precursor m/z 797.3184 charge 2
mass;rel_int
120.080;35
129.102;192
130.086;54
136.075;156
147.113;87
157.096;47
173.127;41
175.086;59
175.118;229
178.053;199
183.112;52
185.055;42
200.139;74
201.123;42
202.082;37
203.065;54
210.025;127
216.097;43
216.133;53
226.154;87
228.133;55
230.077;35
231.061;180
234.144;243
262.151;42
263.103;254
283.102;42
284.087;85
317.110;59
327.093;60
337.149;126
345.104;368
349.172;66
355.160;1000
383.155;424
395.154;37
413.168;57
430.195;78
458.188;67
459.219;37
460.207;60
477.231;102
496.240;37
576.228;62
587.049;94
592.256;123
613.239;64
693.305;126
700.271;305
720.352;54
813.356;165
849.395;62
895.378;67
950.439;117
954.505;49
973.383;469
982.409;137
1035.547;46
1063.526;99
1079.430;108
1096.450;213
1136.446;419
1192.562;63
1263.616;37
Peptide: DDNLYC[Carbamidomethyl]ISC[Carbamidomethyl]YDR
Estimated probability: 99%
Share of listed intensity explained: 33%; Species: Mus musculus; Measured neutral mass: 1592.622 Da
Peaks accounted for: 175.118 y1, 613.239 y4, 700.271 y5, 813.356 y6, 973.383 y7, 1136.446 y8, 231.061 b2, 345.104 b3, 458.188 b4, 327.093 b3-H2O, 203.065 a2, 317.110 a3, 430.195 a4, 136.075 immonium Y

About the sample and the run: The material is from Mus musculus. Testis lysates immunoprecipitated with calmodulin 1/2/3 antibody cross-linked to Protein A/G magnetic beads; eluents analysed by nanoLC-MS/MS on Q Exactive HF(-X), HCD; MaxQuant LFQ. Recorded for this sample: strain: C57BL/6J; material: testis; time: 8 weeks of age; extract: calmodulin immunoprecipitation eluate. Protein digestion was performed with trypsin. Acquisition instrument: Q Exactive HF. Where isotope peaks gave a fragment's charge, it was converted to its singly charged m/z.